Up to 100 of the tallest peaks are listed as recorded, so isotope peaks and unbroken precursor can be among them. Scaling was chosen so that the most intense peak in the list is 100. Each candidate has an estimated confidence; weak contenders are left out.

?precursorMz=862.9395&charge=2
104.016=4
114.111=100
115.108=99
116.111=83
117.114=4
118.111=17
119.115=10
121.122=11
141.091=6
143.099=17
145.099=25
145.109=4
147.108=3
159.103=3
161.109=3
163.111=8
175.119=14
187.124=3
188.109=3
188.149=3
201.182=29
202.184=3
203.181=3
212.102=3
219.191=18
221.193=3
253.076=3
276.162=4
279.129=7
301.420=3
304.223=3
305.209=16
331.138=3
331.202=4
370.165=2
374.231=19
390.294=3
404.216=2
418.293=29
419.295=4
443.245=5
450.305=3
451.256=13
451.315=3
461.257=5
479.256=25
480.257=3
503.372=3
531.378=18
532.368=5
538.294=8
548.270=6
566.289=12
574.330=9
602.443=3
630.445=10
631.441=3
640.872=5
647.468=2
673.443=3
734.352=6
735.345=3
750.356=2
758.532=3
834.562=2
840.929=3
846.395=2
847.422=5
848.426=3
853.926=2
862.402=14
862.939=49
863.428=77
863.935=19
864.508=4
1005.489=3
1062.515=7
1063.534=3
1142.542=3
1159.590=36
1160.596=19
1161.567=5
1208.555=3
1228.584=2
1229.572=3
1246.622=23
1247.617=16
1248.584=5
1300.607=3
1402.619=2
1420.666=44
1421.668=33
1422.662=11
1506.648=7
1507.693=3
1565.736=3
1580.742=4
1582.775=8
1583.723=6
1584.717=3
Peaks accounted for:
y1 +R: 175.119
y2 +T: 276.162
y3 +Q: 404.216
y5 +GL: 574.330
y6 +C[Carbamidomethyl]: 734.352
y10: 1062.515
y11 +P: 1159.590
y12 +S: 1246.622
b1 +[iTRAQ8plex]-C[Propionamide]: 479.256
b2 +S: 566.289
b9: 1208.555
y11-17: 1142.542
y12-18: 1228.584
y12-17: 1229.572
b2-18: 548.270
a1: 451.256
a2: 538.294
precursor-18^2: 853.926
precursor^2: 862.939
int PGG: 212.102
tag ion: 305.209
reporter: 114.111
reporter: 115.108
reporter: 116.111
reporter: 117.114
reporter: 118.111
reporter: 119.115
reporter: 121.122
b1 isotope: 480.257
y11 isotope: 1160.596
y12 isotope: 1247.617
Suggested sequence: [iTRAQ8plex]-C[Propionamide]SPGGTLC[Carbamidomethyl]GLQTR [high]
PTMs: an iTRAQ 8-plex tag on the N-terminus, propionamide on C1 and carbamidomethylation on C8; Molecular formula: C63[13C]7H121N22[15N]O23S2; Calculated monoisotopic mass: 1723.8652 Da; Precursor mass error: -0.5 ppm; Explained intensity: 52%; Neutral mass: 1723.864 Da

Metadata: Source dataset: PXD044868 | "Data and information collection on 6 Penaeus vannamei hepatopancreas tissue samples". The biological material was derived from Penaeus vannamei. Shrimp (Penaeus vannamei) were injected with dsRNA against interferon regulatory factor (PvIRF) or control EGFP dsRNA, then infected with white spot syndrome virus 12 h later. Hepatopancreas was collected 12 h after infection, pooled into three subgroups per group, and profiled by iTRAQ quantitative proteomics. The sample: material: hepatopancreas; treatment: white spot syndrome virus infection; time: 12 h post infection. The digesting enzyme was trypsin. These spectra were measured on Q Exactive HF.